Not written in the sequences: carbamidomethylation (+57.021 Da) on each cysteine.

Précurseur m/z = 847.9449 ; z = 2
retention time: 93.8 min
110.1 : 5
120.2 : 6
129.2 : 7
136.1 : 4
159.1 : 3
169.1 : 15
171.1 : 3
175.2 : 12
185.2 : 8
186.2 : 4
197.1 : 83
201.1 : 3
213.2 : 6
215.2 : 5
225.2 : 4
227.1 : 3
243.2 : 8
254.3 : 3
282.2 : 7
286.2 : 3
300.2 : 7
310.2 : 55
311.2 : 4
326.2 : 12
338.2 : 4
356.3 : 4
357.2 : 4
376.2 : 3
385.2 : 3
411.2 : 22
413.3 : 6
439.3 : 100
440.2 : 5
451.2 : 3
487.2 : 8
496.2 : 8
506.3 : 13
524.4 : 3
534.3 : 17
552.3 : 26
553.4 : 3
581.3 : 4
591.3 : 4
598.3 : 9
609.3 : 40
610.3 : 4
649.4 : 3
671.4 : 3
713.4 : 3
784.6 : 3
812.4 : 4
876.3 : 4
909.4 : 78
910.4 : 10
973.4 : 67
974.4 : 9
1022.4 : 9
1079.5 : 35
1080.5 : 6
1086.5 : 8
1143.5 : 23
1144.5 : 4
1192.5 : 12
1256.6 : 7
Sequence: [Delta:H(2)C(2)]-IGLELGLPYDM[Oxidation]LYR
Match probability: 90%
Theoretical neutral mass: 1693.8749 Da; Error: +0.2 ppm; Intensity explained: 65%; Order taken from the database: I1-G2
Interpreted peaks:
mz,ion
136.1,imm Y
169.1,a2
175.2,y1
197.1,b2
282.2,a3
310.2,b3
338.2,y2
411.2,a4
439.3,b4
440.2,b4 13C
451.2,y3
487.2,y7^2
524.4,a5
534.3,b5-18
552.3,b5
553.4,b5 13C
591.3,b6-18
598.3,y4
609.3,b6
610.3,b6 13C
713.4,y5
876.3,y6
973.4,y7
974.4,y7 13C
1086.5,y8
1143.5,y9
1144.5,y9 13C
1256.6,y10

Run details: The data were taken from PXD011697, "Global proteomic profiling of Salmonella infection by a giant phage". The sample comes from Salmonella phage SPN3US. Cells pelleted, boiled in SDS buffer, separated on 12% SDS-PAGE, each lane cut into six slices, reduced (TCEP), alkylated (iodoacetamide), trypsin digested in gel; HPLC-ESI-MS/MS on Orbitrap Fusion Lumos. Conditions of this sample: material: cells; medium: M9CA medium with glucose. Protease for the digest: trypsin. Instrument | Orbitrap Fusion Lumos. Fragments were measured at unit resolution, so match them within 0.5 m/z.